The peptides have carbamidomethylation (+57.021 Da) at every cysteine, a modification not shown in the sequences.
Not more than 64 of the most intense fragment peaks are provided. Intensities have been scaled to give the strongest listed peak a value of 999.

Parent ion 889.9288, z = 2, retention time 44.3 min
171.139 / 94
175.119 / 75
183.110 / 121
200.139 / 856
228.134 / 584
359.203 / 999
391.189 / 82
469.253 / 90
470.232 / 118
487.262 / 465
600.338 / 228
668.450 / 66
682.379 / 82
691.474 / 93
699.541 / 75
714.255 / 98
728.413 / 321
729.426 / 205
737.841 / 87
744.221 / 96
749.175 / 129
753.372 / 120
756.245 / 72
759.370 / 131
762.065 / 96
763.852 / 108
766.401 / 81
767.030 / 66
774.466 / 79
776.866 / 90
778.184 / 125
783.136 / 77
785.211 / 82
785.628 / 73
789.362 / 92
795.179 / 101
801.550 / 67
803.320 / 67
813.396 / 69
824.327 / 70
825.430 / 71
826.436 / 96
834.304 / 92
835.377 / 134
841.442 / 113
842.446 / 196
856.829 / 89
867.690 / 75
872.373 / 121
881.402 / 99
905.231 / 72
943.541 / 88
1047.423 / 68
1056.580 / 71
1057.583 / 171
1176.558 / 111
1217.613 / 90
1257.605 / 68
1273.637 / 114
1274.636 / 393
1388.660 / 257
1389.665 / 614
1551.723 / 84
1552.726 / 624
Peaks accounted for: 175.119 [y1 +R]; 359.203 [y3 +PS]; 487.262 [y4 +Q]; 1056.580 [y9]; 1273.637 [y11 +GC]; 1388.660 [y12 +D]; 1551.723 [y13 +Y]; 228.134 [b2 +NI]; 469.253 [y4-H2O]; 470.232 [y4-NH3]; 200.139 [a2]
Top candidate: NIYDGCNTLQIQPSR
Confidence: 0.99
Runners-up: nothing close
Molecular formula: C74H119N23O26S; Calculated monoisotopic mass: 1777.8417 Da; Error: +0.7 ppm; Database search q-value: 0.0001; Protein's organism: Toxoplasma gondii; Measured neutral mass: 1777.843 Da

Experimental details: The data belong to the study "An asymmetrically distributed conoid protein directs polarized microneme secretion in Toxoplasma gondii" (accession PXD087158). Species sampled: Toxoplasma gondii ME49. Conditions of this sample: extract: streptavidin enrichment of biotinylated proteins, in-gel tryptic digest. Protease used: trypsin.